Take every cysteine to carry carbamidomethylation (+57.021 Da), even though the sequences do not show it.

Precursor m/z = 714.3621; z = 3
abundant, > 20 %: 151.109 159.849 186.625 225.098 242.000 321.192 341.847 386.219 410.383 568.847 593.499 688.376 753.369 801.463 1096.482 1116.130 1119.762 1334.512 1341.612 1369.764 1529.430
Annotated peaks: 688.38 y6, 753.37 b7, 801.46 y7, 1096.48 b10
Candidate: ISGWTHAMPDMIISHLFGK (confidence 60%)

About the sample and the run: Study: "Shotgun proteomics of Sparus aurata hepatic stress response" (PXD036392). This sample is of Sparus aurata origin. Recorded for this sample: material: liver; trial: net handling; time: 45 days. Enzymatic digestion was performed using trypsin. Spectra were acquired on Q Exactive.